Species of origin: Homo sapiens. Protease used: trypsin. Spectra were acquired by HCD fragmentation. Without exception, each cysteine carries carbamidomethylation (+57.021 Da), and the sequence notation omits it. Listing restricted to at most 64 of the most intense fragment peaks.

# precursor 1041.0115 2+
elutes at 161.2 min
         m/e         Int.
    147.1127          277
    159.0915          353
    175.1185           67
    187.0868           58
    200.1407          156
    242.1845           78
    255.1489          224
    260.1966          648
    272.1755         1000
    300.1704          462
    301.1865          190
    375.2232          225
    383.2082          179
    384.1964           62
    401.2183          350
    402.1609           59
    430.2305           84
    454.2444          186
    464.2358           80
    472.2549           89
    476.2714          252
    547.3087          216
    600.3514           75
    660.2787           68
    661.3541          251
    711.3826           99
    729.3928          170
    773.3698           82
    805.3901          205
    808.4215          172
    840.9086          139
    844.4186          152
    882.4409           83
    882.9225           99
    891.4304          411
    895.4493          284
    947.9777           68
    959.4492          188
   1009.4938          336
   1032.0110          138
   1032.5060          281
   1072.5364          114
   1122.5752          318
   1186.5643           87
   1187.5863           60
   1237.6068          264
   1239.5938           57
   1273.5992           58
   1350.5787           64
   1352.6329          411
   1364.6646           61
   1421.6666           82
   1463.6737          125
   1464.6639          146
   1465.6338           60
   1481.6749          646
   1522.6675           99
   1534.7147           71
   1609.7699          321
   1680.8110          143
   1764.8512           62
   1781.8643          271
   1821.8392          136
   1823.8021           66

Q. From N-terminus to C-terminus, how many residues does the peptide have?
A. Peptide length = 18 residues.

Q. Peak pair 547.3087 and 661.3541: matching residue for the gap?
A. Observed 114.0454, residue mass 114.0429, matched to asparagine (N).

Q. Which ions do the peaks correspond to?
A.
147.1127	y1 +K
260.1966	y2 +L
375.2232	y3 +D
476.2714	y4 +T
547.3087	y5 +A
661.3541	y6 +N
808.4215	y7 +F
895.4493	y8 +S
1009.4938	y9 +N
1122.5752	y10 +L
1237.6068	y11 +D
1352.6329	y12 +D
1481.6749	y13 +E
1609.7699	y14 +K
805.3901	y14^2+
1680.8110	y15 +A
840.9086	y15^2+
1781.8643	y16 +T
891.4304	y16^2+
947.9777	y17^2+ +I
300.1704	b2 +WI
401.2183	b3 +T
472.2549	b4 +A
600.3514	b5 +K
729.3928	b6 +E
844.4186	b7 +D
959.4492	b8 +D
1072.5364	b9 +L
1186.5643	b10 +N
1273.5992	b11 +S
1534.7147	b13 +FN
1821.8392	b16 +ATD
242.1845	y2-H2O
1463.6737	y13-H2O
882.9225	y16-NH3^2+
383.2082	b3-H2O
454.2444	b4-H2O
711.3826	b6-H2O
272.1755	a2
1032.0110	p-H2O^2+
1032.5060	p-NH3^2+
200.1407	internal AK
301.1865	internal TAK
402.1609	internal NATD
430.2305	internal TAKE
159.0915	Imm-W

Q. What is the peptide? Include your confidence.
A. WITAKEDDLNSFNATDLK, probability 0.99

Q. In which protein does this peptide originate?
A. Leukotriene A-4 hydrolase (LTA4H, P09960), residues 476 to 493.

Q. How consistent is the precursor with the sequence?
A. A theoretical m/z of 1041.0129 puts the error at -1.4 ppm.

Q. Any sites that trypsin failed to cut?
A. 1 missed, following K5.